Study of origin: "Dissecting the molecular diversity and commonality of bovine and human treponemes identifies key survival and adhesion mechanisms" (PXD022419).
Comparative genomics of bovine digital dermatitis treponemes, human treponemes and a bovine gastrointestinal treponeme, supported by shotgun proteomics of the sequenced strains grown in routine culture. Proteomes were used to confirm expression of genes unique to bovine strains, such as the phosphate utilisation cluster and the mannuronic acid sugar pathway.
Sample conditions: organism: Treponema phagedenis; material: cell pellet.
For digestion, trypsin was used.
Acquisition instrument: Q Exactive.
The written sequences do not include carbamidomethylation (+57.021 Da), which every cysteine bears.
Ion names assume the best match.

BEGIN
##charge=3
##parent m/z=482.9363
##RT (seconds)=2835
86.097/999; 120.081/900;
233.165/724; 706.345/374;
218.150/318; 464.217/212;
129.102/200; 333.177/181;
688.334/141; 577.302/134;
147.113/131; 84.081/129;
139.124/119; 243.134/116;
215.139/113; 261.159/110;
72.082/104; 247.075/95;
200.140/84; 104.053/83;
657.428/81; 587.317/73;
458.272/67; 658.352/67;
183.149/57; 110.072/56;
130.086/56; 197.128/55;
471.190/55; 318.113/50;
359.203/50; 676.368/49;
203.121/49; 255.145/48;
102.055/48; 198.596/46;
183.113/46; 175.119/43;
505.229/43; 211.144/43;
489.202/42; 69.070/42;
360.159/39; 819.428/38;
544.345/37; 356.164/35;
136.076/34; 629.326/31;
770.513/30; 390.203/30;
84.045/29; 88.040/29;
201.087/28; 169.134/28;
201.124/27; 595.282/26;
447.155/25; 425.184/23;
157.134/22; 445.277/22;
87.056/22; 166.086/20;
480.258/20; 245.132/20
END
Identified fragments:
175.12  y1 +R
359.20  y3 +SP
458.27  y4 +V
587.32  y5 +E
658.35  y6 +A
676.37  b6
255.15  y2-NH3
211.14  b2-NH3
72.08  V immonium
84.05  E-H2O immonium
84.08  K-NH3 immonium
86.10  L/I immonium
88.04  D immonium
102.06  E immonium
120.08  F immonium
Assignment: KVVSFDIAEVSPR [99%]
Chemical formula: C65H107N17O20; Mass error: -0.5 ppm; Share of listed intensity explained: 38%; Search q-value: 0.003; Observed mass: 1445.787 Da
Apparently also in the isolation window: FIEIMDAK, charge 2, m/z 483.75; its peaks: y1 147.11, y2 218.15, b2 261.16, y3 333.18, b3 390.20, y4 464.22, y5 577.30, y6 706.35, y7 819.43